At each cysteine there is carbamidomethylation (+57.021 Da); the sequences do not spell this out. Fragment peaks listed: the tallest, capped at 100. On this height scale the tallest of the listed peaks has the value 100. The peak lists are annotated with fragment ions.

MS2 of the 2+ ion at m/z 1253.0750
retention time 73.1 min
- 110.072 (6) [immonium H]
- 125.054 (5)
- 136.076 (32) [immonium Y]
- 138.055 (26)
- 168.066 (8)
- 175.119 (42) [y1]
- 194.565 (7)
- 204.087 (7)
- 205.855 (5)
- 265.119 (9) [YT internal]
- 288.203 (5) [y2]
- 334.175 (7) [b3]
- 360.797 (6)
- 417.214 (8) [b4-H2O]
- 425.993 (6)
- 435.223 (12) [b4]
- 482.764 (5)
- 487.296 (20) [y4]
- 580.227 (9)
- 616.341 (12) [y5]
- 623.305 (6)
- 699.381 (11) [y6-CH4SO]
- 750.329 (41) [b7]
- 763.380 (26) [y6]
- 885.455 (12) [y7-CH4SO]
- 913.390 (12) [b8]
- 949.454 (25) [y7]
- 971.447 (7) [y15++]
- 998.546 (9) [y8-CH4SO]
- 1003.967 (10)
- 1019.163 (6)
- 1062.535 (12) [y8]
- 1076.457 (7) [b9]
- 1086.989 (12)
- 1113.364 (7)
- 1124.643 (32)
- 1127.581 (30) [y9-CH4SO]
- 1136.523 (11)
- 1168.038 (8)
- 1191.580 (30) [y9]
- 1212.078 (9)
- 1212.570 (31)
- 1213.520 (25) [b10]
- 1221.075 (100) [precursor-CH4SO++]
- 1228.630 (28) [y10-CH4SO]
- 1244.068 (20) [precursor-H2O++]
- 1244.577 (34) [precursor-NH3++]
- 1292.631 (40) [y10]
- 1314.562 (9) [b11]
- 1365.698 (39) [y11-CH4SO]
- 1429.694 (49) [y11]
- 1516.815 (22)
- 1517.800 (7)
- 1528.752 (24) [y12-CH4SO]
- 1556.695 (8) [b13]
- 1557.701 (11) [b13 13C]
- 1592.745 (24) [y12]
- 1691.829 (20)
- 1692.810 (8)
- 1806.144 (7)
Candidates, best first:
1. VAYTEADYYHTELWM[Oxidation]EQALR	99%
Modified residues: oxidation on M15
Formula: C113H161N27O36S
Precursor mass error: +1.4 ppm
Share of listed intensity explained: 74%
Bonds covered: 15 of 19
Protein: Prolyl 4-hydroxylase subunit alpha-1 (P4HA1, P13674)
Position in protein: 173-192
Organism: Homo sapiens

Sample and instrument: The sample analysed here came from Homo sapiens. Protein digestion was performed with trypsin. Fragmentation type: HCD.